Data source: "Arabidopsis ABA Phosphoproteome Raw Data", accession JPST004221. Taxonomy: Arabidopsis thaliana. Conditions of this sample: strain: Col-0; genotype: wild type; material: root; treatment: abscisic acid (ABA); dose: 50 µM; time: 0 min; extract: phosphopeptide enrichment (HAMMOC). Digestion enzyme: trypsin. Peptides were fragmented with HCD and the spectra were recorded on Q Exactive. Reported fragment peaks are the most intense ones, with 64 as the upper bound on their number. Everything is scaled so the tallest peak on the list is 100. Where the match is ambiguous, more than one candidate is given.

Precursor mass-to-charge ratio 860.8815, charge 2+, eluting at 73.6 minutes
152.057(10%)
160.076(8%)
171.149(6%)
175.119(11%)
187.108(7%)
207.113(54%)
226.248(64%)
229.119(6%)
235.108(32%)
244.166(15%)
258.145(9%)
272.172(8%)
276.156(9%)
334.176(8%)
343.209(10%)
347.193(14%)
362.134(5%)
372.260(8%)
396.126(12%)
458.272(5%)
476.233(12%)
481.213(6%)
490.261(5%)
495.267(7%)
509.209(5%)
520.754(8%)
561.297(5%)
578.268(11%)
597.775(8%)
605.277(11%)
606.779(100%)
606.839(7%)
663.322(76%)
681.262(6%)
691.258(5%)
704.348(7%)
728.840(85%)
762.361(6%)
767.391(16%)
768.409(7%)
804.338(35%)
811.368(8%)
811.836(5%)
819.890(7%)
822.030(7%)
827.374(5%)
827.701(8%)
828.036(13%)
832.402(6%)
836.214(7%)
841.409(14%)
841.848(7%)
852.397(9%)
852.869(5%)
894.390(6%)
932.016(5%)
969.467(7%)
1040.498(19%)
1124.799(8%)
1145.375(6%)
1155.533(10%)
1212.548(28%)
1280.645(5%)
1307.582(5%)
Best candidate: IC(triox)MLGDAQHVEEAEK
How sure: probable
Close rivals: none
Modified residues: trioxidation on C2
Calculated mass: 1719.7444 Da
Precursor mass error: +2.4 ppm
Matched intensity: 54%
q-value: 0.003
Fragment assignments: y2 = 276.16; y3 = 347.19; y4 = 476.23; y5 = 605.28; y6 = 704.35; y7 = 841.41; y8 = 969.47; y9 = 1040.50; y9(2+) = 520.75; y10 = 1155.53; y10(2+) = 578.27; y11 = 1212.55; y11(2+) = 606.78; y12(2+) = 663.32; y13(2+) = 728.84; y14(2+) = 804.34; b3 = 396.13; b4 = 509.21; b6 = 681.26; y2-H2O = 258.15; y11-H2O(2+) = 597.78; a4 = 481.21; VE internal = 229.12